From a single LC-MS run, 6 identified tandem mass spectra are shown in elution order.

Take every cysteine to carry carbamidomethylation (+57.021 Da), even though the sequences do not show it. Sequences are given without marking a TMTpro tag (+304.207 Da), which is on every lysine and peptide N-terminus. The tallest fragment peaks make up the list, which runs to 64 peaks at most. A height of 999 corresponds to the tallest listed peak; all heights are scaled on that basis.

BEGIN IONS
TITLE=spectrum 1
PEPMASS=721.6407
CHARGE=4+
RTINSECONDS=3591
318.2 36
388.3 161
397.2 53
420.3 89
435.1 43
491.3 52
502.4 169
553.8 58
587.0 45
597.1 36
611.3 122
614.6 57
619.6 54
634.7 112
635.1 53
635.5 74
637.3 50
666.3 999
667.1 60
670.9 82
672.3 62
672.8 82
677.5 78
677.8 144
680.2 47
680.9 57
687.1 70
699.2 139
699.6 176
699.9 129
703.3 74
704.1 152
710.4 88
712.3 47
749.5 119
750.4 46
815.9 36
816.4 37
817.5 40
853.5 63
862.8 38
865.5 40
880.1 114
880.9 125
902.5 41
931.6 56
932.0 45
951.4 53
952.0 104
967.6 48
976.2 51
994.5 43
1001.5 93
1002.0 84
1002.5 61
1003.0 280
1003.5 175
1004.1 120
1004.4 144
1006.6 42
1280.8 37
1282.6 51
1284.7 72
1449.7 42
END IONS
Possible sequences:
* DAPVEDAKPVEAAEESKDA	fairly confident
Molecular formula: C106[13C]21H206N24[15N]6O44
Mass error: +0.2 ppm
Matched intensity: 10%
Backbone bonds with an ion: 9 of 18
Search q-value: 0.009
Measured neutral mass: 2882.534 Da
Marked peaks: 420.3 b1, 491.3 b2, 637.3 y3, 815.9 b10^2+, 853.5 y5, 880.9 b11^2+, 931.6 b6, 952.0 b13^2+, 1449.7 y11

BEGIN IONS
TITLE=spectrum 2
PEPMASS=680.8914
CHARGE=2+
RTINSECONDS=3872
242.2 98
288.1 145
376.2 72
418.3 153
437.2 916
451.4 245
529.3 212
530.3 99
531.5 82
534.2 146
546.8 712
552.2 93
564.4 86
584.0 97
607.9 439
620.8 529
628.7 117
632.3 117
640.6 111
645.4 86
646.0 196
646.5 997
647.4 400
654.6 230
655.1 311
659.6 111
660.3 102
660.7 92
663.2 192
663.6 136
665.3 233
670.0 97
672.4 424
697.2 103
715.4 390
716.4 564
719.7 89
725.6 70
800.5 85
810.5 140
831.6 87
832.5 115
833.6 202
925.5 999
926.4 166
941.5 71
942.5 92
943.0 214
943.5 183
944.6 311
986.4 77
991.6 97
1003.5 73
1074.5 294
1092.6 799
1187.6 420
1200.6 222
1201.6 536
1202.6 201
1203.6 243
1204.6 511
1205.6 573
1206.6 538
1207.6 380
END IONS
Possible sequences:
* LLDGETGPVR	fairly confident
Molecular formula: C53[13C]7H102N14[15N]2O19
Mass error: -0.0 ppm
Matched intensity: 15%
Backbone bonds with an ion: 3 of 9
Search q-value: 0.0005
Measured neutral mass: 1359.768 Da
Marked peaks: 418.3 b1, 529.3 y5, 530.3 y5 isotope, 646.5 b3, 647.4 b3 isotope, 715.4 y7, 832.5 b5, 943.5 y9

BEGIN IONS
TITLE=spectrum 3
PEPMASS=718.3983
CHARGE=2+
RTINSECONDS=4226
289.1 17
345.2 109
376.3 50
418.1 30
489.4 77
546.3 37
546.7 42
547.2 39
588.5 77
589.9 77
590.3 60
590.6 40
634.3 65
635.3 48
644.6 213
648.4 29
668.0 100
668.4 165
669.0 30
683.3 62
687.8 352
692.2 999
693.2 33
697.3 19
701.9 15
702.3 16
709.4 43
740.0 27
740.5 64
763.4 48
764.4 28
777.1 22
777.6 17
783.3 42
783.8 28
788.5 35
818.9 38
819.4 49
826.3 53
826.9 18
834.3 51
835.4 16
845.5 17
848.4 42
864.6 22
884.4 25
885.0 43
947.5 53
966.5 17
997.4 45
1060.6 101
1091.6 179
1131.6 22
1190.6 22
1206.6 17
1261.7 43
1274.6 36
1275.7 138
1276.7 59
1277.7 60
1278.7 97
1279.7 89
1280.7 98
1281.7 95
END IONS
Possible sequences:
* ALVEAGMDVAR	fairly confident
Molecular formula: C55[13C]7H107N15[15N]2O19S
Mass error: -0.3 ppm
Matched intensity: 19%
Backbone bonds with an ion: 8 of 10
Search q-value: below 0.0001
Measured neutral mass: 1434.782 Da
Marked peaks: 345.2 y3, 376.3 b1, 489.4 b2, 588.5 b3, 648.4 y6, 709.4 parent-18^2+, 788.5 b5, 845.5 b6, 848.4 y8, 947.5 y9, 1060.6 y10, 1091.6 b8, 1190.6 b9, 1261.7 b10

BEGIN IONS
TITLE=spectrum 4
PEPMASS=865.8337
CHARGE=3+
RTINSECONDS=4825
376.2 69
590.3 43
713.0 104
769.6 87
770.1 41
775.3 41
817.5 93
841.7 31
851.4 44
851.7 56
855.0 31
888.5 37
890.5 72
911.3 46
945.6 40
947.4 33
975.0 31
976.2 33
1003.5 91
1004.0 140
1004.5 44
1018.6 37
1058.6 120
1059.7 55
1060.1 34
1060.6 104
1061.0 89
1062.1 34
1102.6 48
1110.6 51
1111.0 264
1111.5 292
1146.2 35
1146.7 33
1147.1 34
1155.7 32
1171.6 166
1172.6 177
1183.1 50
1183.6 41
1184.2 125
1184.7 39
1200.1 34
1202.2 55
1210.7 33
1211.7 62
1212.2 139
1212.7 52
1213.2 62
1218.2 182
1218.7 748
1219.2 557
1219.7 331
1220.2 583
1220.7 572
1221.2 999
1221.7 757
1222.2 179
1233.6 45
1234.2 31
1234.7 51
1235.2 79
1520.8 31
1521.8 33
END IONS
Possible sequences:
* ATLGGALGLPLRPGAEGAAGSVSLR	fairly confident
Molecular formula: C107[13C]7H196N32[15N]2O34
Mass error: -1.4 ppm
Matched intensity: 18%
Backbone bonds with an ion: 13 of 24
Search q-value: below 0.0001
Measured neutral mass: 2594.479 Da
Marked peaks: 376.2 b1, 590.3 b3, 713.0 b12^2+, 769.6 y16^2+, 775.3 b6, 817.5 y9, 888.5 b7, 911.3 y19^2+, 945.6 b8, 975.0 y21^2+, 1004.0 y22^2+, 1058.6 b9, 1059.7 b9 isotope, 1060.6 y23^2+, 1110.6 y24^2+, 1111.5 b22^2+, 1155.7 b10, 1171.6 y13, 1521.8 b13

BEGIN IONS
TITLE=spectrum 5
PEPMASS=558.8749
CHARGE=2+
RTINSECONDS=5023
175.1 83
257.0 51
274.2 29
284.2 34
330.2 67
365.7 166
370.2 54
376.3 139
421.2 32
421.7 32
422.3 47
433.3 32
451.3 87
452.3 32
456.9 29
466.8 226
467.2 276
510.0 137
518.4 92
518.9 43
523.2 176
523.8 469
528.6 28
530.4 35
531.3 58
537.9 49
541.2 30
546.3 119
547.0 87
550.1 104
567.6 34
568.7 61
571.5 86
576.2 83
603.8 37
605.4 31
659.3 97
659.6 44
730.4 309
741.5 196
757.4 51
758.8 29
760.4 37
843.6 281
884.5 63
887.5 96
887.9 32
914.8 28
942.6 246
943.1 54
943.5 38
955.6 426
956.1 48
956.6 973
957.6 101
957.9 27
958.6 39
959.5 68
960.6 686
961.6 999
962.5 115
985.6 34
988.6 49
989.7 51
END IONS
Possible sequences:
* AGILALVR	confident
Molecular formula: C45[13C]7H94N12[15N]2O12
Mass error: +0.1 ppm
Matched intensity: 22%
Backbone bonds with an ion: 6 of 7
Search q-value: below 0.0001
Measured neutral mass: 1115.735 Da
Marked peaks: 175.1 y1, 257.0 y2-17, 274.2 y2, 370.2 y3-17, 376.3 b1, 433.3 b2, 518.4 a3, 546.3 b3, 550.1 parent-18^2+, 571.5 y5, 730.4 b5, 741.5 y7, 843.6 b6, 942.6 b7

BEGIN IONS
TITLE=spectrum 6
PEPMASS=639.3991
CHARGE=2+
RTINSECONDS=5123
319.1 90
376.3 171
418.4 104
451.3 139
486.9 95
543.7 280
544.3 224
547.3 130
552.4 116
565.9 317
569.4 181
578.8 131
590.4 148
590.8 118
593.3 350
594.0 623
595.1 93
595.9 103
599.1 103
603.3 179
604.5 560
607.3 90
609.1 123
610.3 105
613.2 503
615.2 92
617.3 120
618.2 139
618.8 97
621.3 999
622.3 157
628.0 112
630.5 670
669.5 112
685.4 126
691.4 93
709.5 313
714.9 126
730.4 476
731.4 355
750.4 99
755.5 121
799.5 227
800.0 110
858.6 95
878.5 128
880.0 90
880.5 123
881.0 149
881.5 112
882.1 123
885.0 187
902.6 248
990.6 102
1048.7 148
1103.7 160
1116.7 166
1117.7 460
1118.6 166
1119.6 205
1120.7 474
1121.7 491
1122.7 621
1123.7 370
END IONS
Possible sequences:
* AFSVPLALR	fairly confident
Molecular formula: C54[13C]7H101N13[15N]2O14
Mass error: +0.7 ppm
Matched intensity: 15%
Backbone bonds with an ion: 5 of 8
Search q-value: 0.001
Measured neutral mass: 1276.784 Da
Marked peaks: 376.3 b1, 552.4 y5-17, 569.4 y5, 630.5 parent-18^2+, 691.4 b4-18, 709.5 b4, 755.5 y7, 902.6 y8, 990.6 b7, 1103.7 b8

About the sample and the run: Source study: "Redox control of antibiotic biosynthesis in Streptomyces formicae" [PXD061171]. Sample source (organism): Streptomyces formicae. Recorded for this sample: material: whole-cell biomass; medium: SFM agar; time: 5 days growth. The digest was prepared with trypsin. For these measurements the instrument was Orbitrap Eclipse and fragmentation was done by CID. Low-resolution MS/MS; allow 0.5 m/z on fragment masses.